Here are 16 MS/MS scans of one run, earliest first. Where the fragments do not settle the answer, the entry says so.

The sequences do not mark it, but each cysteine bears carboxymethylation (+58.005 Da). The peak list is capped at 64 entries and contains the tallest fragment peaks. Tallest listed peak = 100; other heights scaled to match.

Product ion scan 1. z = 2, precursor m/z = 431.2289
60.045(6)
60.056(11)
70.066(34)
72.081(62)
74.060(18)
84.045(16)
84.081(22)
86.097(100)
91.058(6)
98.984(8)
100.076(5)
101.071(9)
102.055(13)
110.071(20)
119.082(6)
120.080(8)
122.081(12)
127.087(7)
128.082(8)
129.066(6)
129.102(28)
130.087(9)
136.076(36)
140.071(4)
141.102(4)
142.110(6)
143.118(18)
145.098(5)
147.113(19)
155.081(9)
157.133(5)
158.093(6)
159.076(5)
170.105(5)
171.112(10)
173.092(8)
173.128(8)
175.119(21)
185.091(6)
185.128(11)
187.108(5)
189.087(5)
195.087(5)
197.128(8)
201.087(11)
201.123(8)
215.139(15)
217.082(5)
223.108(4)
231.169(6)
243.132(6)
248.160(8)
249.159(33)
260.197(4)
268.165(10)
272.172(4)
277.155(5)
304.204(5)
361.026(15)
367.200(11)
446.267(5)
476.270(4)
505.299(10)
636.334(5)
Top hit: AGPMALSSK
Confidence: 98%
Monoisotopic mass: 860.4426 Da | Residues whose order the peaks leave open: A1-G2, A5-S8
What each peak is: 86.097: L/I immonium; 70.066: P immonium; 129.102: y1-H2O+; 84.081: K-NH3 immonium; 147.113: y1+; 367.200: y7++; 505.299: y5+; 101.071: a2+; 130.087: y1-NH3+; 129.066: b2+; 60.045: S immonium; 636.334: y6+

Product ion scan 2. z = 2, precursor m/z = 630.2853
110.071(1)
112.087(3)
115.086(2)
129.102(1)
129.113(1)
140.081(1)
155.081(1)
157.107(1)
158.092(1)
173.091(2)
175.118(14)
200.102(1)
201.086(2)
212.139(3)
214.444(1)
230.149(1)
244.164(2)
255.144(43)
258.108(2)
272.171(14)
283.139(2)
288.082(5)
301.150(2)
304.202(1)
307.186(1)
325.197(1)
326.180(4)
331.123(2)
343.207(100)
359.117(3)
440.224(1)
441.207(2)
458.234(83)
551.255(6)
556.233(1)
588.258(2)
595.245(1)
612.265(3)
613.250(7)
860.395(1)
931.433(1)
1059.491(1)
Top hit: AEGAAAEEEGTPK
Confidence: 90%
Monoisotopic mass: 1258.5677 Da | Residues whose order the peaks leave open: A1-E2, A6-T11, P12-K13
What each peak is: 258.108: b3+; 173.091: a2+; 201.086: b2+; 244.164: y2+; 931.433: y9+; 129.102: y1-H2O+; 860.395: y8+; 1059.491: y11+

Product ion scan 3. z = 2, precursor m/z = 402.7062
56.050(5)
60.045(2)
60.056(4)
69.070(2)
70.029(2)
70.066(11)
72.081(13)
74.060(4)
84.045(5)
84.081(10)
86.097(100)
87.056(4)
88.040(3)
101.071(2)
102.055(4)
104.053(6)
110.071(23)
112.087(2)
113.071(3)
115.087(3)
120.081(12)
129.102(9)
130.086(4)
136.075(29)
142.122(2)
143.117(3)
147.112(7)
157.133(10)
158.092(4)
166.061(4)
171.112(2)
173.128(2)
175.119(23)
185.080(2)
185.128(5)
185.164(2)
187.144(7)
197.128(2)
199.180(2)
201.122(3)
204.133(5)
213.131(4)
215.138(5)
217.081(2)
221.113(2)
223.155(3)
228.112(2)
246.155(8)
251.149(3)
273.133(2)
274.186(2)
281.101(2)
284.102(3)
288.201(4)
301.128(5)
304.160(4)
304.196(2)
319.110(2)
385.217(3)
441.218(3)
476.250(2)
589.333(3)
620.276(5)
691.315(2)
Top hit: IAGLCNR
Confidence: 80%
What each peak is: 86.097: L/I immonium; 175.119: y1+; 157.133: a2+; 185.128: b2+; 620.276: y5+; 87.056: N immonium; 158.092: y1-NH3+; 112.087: R-NH3 immonium; 691.315: y6+

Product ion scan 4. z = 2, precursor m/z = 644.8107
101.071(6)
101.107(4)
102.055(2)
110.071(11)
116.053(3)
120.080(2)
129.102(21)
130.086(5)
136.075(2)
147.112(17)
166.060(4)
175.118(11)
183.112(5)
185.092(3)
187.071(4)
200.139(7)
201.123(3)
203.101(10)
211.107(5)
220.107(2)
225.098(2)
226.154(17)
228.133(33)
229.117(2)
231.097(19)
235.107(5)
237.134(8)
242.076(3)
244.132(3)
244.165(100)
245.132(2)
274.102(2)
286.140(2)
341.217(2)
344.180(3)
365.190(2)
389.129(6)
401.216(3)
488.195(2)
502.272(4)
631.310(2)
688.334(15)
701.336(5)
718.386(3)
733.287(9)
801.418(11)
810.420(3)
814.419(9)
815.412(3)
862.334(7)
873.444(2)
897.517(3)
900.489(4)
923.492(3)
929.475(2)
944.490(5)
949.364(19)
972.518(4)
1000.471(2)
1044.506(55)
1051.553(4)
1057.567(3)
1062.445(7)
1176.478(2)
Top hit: DSGEVLGEGAAAGR
Confidence: 90%
Monoisotopic mass: 1287.6055 Da | Residues whose order the peaks leave open: D1-E4, G9-G13
What each peak is: 688.334: y8+; 175.118: y1+; 801.418: y9+; 389.129: b4+; 900.489: y10+; 502.272: y6+; 401.216: y9++; 242.076: b3-H2O+; 631.310: y7+; 102.055: E immonium; 488.195: b5+
Further peaks fit a co-eluting peptide: INISEGNCPER/2 at m/z 645.29, with 228.133: b2+; 341.217: b3+; 733.287: y6+; 862.334: y7+; 949.364: y8+; 1062.445: y9+

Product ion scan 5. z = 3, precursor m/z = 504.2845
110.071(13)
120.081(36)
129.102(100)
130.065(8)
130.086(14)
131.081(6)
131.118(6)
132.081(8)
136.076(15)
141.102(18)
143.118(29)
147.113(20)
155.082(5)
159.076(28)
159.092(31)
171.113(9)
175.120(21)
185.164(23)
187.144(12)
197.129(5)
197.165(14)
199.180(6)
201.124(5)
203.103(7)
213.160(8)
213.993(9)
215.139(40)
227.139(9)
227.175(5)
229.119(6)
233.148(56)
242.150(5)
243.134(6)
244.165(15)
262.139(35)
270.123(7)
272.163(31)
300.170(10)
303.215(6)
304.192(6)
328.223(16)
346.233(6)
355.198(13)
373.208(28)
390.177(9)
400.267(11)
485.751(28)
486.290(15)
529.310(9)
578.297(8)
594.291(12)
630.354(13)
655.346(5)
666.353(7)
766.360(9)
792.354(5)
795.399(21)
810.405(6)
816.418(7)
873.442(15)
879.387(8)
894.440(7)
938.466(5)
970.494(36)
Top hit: KIIWPGGETEKPR
Confidence: 99%
Monoisotopic mass: 1509.8304 Da | Residues whose order the peaks leave open: K1-W4, G7-E8, K11-P12
What each peak is: 970.494: y9+; 159.092: W immonium; 485.751: y9++; 175.120: y1+; 873.442: y8+; 630.354: y5+; 400.267: y3+; 529.310: y4+; 816.418: y7+

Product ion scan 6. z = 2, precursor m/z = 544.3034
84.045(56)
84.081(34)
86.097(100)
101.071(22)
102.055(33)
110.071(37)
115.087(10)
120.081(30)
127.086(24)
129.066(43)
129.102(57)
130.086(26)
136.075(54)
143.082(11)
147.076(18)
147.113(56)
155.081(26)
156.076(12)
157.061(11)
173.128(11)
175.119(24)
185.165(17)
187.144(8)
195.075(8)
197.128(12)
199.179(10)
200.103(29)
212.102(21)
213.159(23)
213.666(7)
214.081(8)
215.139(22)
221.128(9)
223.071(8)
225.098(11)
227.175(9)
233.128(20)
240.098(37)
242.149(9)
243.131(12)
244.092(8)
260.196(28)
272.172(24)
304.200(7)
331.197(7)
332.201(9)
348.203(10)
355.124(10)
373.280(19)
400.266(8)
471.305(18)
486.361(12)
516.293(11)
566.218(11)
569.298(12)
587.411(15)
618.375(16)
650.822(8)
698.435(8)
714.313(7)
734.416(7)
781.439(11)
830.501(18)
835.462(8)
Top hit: EQDQTLLLK
Confidence: 99%
Monoisotopic mass: 1086.5921 Da | Residues whose order the peaks leave open: E1-Q2, D3-Q4
What each peak is: 86.097: L/I immonium; 129.102: y1-H2O+; 84.045: E-H2O immonium; 147.113: y1+; 240.098: b2-H2O+; 84.081: K-NH3 immonium; 102.055: a1+; 260.196: y2+; 130.086: y1-NH3+; 101.071: Q immonium; 373.280: y3+; 830.501: y7+; 587.411: y5+; 486.361: y4+; 355.124: b3-H2O+
Further peaks fit a co-eluting peptide: SSGPYGGGGQYFAKPR/3 at m/z 543.60, with 175.119: y1+; 272.172: y2+; 400.266: y3+; 471.305: y4+; 618.375: y5+; 781.439: y6+

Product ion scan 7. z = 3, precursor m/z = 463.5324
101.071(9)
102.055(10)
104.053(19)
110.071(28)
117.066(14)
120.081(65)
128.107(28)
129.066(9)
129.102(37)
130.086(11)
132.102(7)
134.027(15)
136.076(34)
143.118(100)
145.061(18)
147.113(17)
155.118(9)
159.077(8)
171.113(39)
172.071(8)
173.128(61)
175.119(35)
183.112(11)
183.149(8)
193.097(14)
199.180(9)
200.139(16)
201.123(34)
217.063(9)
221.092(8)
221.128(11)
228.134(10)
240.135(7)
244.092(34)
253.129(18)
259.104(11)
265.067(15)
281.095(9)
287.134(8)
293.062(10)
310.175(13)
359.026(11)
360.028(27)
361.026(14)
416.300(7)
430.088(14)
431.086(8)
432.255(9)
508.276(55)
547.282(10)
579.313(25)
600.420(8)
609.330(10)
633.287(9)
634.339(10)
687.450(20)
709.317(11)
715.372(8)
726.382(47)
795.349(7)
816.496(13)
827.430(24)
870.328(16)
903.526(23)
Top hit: SGNLFCSACKDK
Confidence: 90%
Monoisotopic mass: 1387.5748 Da | Residues whose order the peaks leave open: S1-G2, L4-F5, S7-D11
What each peak is: 120.081: F immonium; 129.102: y1-H2O+; 145.061: b2+; 147.113: y1+; 870.328: y7+; 117.066: a2+; 130.086: y1-NH3+; 709.317: y6+; 259.104: b3+
Further peaks fit a co-eluting peptide: VTFAPTYK/2 at m/z 463.75, with 201.123: b2+; 310.175: y2+; 508.276: y4+; 579.313: y5+; 726.382: y6+; 827.430: y7+

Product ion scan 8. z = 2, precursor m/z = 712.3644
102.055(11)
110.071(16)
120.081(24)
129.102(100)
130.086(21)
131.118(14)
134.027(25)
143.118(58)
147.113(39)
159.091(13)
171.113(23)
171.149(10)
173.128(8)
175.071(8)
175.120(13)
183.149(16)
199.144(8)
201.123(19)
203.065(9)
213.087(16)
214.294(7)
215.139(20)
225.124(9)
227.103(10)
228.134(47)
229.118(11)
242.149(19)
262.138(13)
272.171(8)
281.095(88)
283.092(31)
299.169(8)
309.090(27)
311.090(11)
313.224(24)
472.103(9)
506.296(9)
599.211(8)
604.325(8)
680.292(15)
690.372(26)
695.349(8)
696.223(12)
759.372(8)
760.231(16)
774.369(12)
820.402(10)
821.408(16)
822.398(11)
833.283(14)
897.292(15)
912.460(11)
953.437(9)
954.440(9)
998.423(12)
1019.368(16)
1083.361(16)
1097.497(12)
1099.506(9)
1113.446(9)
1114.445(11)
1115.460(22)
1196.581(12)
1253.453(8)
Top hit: KVVVCDNGTGFVK
Confidence: 90%
Monoisotopic mass: 1422.7177 Da | Residues whose order the peaks leave open: K1-V2, C5-V12
What each peak is: 129.102: y1-H2O+; 147.113: y1+; 120.081: F immonium; 130.086: y1-NH3+; 1196.581: y11+; 998.423: y9+; 1097.497: y10+

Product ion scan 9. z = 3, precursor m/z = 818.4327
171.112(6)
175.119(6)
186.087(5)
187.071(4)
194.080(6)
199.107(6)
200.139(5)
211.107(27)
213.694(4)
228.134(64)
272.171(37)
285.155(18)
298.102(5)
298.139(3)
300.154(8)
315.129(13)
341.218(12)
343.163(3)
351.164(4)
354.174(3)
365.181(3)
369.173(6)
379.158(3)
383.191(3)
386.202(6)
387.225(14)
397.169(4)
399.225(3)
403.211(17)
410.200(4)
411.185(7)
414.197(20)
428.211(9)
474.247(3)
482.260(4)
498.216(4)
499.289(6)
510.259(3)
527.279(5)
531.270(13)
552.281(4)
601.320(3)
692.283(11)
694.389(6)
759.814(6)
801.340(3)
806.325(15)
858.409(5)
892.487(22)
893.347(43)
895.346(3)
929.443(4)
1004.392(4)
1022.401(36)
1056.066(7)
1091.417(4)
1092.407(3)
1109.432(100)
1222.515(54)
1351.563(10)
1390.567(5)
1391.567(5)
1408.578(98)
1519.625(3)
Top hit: GSPTPPSPRPTTGQTVPTPQQPPK
Confidence: 60%
What each peak is: 892.487: y8+; 341.218: y3+; 1056.066: y20++; 694.389: y6+; 171.112: y3++; 343.163: b4+
Further peaks fit a co-eluting peptide: VQGELSESNCGAMPR/2 at m/z 818.36, with 175.119: y1+; 228.134: b2+; 272.171: y2+; 285.155: b3+; 403.211: y3+; 414.197: b4+; 474.247: y4+; 527.279: b5+; 531.270: y5+; 692.283: y6+; 806.325: y7+; 1022.401: y9+; 1109.432: y10+; 1222.515: y11+; 1351.563: y12+; 1408.578: y13+

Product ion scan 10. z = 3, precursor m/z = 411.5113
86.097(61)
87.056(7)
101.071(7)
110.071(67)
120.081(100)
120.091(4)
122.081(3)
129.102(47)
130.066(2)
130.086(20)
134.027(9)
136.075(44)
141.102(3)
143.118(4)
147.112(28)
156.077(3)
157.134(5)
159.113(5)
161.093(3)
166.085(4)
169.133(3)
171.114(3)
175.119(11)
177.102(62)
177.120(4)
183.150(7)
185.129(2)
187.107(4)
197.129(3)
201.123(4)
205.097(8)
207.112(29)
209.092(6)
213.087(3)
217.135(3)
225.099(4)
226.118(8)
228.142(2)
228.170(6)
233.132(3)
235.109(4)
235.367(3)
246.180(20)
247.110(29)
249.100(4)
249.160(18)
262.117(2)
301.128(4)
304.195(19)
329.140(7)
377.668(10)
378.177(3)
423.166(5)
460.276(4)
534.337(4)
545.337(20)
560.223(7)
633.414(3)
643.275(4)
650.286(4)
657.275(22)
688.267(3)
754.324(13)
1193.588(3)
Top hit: GFCLPPHCSR
Confidence: 99%
Monoisotopic mass: 1231.5114 Da | Residues whose order the peaks leave open: G1-F2, C3-L4, C8-S9
What each peak is: 120.081: F immonium; 110.071: H immonium; 177.102: a2+; 86.097: L/I immonium; 657.275: y5+; 754.324: y6+; 175.119: y1+; 377.668: y6++; 205.097: b2+; 329.140: y5++; 560.223: y4+; 423.166: y3+

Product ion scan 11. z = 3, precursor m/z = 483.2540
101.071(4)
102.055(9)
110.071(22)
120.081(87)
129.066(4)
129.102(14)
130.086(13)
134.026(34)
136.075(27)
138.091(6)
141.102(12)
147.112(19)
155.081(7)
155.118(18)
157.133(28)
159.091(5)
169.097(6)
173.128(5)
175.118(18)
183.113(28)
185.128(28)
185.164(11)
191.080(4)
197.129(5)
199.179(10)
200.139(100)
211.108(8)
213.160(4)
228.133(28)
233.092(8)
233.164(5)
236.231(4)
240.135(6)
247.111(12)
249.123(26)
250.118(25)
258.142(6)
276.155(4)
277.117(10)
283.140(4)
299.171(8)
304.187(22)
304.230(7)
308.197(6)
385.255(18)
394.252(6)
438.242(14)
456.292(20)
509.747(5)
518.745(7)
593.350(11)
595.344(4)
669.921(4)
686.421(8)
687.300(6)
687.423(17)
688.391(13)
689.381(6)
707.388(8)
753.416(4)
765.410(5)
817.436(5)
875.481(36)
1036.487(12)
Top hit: NLALCPANHAPLR
Confidence: 99%
Monoisotopic mass: 1446.7402 Da | Residues whose order the peaks leave open: N1-L2, P6-A7, P11-L12
What each peak is: 200.139: a2+; 875.481: y8+; 228.133: b2+; 110.071: H immonium; 456.292: y4+; 175.118: y1+; 385.255: y3+; 438.242: y8++; 1036.487: y9+; 593.350: y5+; 707.388: y6+; 211.108: b2-NH3+; 299.171: b3+; 518.745: y9++; 283.140: internal PAN

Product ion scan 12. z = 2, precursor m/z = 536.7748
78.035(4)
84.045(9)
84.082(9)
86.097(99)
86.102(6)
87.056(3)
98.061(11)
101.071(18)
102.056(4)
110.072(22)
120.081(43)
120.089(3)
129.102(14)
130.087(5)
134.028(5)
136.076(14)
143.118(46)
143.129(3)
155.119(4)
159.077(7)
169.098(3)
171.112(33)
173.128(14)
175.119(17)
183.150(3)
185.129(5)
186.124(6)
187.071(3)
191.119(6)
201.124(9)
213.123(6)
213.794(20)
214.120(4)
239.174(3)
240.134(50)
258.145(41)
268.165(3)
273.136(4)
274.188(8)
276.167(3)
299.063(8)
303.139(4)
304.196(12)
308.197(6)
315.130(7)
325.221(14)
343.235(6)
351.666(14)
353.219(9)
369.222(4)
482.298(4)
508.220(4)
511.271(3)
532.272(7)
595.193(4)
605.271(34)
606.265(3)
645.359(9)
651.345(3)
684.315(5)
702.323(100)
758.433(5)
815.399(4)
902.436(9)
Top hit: GLSLPPACTR
Confidence: 99%
Monoisotopic mass: 1071.5383 Da | Residues whose order the peaks leave open: G1-L2, A7-C8
What each peak is: 702.323: y6+; 86.097: L/I immonium; 240.134: b3-H2O+; 143.118: a2+; 258.145: b3+; 605.271: y5+; 171.112: b2+; 175.119: y1+; 173.128: internal LS-CO; 351.666: y6++; 902.436: y8+; 201.124: internal LS; 353.219: b4-H2O+; 308.197: internal LPP; 684.315: y6-H2O+; 508.220: y4+; 815.399: y7+; 303.139: y5++; 276.167: y2+; 169.098: internal PA

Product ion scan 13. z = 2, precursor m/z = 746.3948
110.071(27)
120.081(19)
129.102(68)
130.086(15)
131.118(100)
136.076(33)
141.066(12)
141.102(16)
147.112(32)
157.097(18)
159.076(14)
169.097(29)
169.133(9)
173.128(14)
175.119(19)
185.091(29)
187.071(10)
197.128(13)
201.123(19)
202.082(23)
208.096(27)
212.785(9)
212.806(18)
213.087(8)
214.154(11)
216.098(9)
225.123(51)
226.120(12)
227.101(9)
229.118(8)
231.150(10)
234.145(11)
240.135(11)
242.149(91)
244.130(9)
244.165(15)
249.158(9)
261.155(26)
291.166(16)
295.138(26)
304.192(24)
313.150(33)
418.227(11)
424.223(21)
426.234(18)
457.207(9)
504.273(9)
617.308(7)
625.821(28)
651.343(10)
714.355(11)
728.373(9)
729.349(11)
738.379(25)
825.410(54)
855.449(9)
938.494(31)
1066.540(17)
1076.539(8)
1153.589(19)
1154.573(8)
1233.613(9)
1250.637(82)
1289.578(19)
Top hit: LQPSQLSSNLYNK
Confidence: 99%
Monoisotopic mass: 1490.7729 Da | Residues whose order the peaks leave open: L1-Q2, N9-L10
What each peak is: 242.149: b2+; 1250.637: y11+; 129.102: y1-H2O+; 825.410: y7+; 225.123: b2-NH3+; 136.076: Y immonium; 313.150: internal QPS; 147.112: y1+; 938.494: y8+; 185.091: internal PS; 625.821: y11++; 261.155: y2+; 295.138: internal QPS-H2O; 738.379: y6+; 202.082: internal SN; 424.223: y3+; 1153.589: y10+; 201.123: internal LS; 157.097: internal PS-CO; 426.234: b4+; 1066.540: y9+; 130.086: y1-NH3+; 173.128: internal LS-CO; 226.120: internal QP; 214.154: a2+; 651.343: y5+; 216.098: internal SQ; 1233.613: y11-NH3+; 244.130: y2-NH3+; 617.308: y11-NH3++

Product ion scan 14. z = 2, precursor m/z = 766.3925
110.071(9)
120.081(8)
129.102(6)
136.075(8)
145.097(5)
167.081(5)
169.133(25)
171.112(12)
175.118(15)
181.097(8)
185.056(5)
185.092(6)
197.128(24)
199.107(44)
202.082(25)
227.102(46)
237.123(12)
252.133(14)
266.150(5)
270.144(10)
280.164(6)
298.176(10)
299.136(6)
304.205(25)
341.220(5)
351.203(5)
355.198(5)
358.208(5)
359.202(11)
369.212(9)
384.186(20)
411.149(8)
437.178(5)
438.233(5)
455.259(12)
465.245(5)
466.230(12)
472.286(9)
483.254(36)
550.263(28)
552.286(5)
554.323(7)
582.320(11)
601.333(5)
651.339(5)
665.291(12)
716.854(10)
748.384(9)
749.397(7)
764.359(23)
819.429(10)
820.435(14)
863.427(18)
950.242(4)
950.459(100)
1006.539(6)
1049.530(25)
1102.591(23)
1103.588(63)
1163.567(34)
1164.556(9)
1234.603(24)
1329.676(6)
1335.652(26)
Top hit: VPTANVSVVDLTCR
Confidence: 99%
Monoisotopic mass: 1530.7712 Da | Residues whose order the peaks leave open: T12-C13
What each peak is: 950.459: y8+; 199.107: internal PT; 483.254: b5+; 1163.567: y10+; 550.263: y4+; 1335.652: y12+; 169.133: a2+; 1049.530: y9+; 197.128: b2+; 1234.603: y11+; 764.359: y6+; 384.186: internal PTAN; 863.427: y7+; 175.118: y1+; 252.133: internal PTA-H2O; 466.230: b5-NH3+; 665.291: y5+; 171.112: internal PT-CO; 455.259: a5+; 582.320: b6+; 298.176: b3+; 270.144: internal PTA; 716.854: y13++; 369.212: b4+; 181.097: internal PT-H2O; 280.164: b3-H2O+; 351.203: b4-H2O+; 465.245: b5-H2O+; 651.339: b7-H2O+; 341.220: a4+; 437.178: y3+
Further peaks fit a co-eluting peptide: SNPEPSVAFELPSR/2 at m/z 765.38, with 202.082: b2+; 299.136: b3+; 359.202: y3+; 472.286: y4+; 819.429: y7+; 1102.591: y10+

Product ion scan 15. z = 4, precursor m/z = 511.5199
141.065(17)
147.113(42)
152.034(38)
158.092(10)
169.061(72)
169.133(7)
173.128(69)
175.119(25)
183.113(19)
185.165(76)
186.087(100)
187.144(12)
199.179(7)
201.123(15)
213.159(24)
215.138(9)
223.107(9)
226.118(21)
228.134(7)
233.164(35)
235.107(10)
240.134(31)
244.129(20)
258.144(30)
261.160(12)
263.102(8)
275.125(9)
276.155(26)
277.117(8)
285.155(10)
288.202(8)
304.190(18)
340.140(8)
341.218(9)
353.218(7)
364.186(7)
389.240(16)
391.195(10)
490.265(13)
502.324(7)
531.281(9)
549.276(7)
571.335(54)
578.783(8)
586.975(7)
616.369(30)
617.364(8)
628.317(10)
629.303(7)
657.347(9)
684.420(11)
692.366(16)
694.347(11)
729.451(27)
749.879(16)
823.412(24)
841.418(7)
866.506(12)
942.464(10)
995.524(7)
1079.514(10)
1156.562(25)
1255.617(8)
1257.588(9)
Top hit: GQVLFDKVCEHLNLLEK
Confidence: 99%
Monoisotopic mass: 2042.0507 Da | Residues whose order the peaks leave open: G1-Q2, C9-E10
What each peak is: 186.087: b2+; 185.165: internal VL-CO; 169.061: b2-NH3+; 147.113: y1+; 233.164: internal LF-CO; 616.369: y5+; 258.144: y2-H2O+; 729.451: y6+; 276.155: y2+; 1156.562: y9+; 823.412: y13++; 213.159: internal VL; 244.129: internal DK; 749.879: y12++; 389.240: y3+; 692.366: y11++; 490.265: internal FDKV; 866.506: y7+; 261.160: internal LF; 285.155: b3+; 628.317: y10++; 235.107: internal FD-CO; 158.092: a2+; 391.195: internal FDK; 341.218: internal QVL; 263.102: internal FD; 1255.617: y10+; 578.783: y9++; 228.134: internal QV; 502.324: y4+; 549.276: y13+++; 586.975: y14+++

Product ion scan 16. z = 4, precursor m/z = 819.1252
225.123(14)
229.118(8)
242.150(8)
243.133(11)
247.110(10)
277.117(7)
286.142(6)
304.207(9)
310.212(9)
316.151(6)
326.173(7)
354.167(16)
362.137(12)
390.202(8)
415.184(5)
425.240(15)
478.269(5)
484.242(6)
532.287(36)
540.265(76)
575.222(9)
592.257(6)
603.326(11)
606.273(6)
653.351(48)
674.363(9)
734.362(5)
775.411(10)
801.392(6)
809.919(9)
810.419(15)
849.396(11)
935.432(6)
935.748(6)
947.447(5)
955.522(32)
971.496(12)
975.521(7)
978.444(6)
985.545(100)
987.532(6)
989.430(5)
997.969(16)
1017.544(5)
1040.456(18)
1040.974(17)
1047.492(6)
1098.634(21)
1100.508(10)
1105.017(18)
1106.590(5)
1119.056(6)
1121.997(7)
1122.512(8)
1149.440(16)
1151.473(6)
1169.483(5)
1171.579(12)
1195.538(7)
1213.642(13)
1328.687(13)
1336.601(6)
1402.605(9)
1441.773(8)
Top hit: ELEVNGIEFYPQKEFDEDLEDKTENDK
Confidence: 90%
Monoisotopic mass: 3272.4885 Da | Residues whose order the peaks leave open: E1-L2, E3-E8, P11-L19, T23-K27
What each peak is: 1040.456: y17++; 354.167: b3-H2O+; 225.123: b2-H2O+; 849.396: y7+; 243.133: b2+; 1195.538: y19++; 1121.997: y18++; 978.444: y8+; 1336.601: y22-NH3++; 606.273: y5+; 734.362: y6+

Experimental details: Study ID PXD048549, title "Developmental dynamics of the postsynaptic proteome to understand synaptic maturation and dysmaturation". Organisms in this study: Callithrix jacchus and Mus musculus. The study tracks how the protein composition of the postsynaptic density changes during brain development in mice (2 to 12 weeks) and common marmosets (0 to 24 months) using label-free proteomics of purified postsynaptic density fractions. This dataset holds a single marmoset brain run, so it supports no within-dataset comparison. Postsynaptic density purified by differential and sucrose gradient centrifugation; reduction, carboxymethylation, desalting, trypsin digestion; nano-LC C18 250 min gradient on Q Exactive HF-X, positive mode, top-10 data-dependent acquisition, label-free quantification. The sample: health: normal; time: adult; extract: postsynaptic density fraction. Peptides were produced with trypsin as the protease. MS2 spectra: HCD, acquired on Q Exactive HF-X.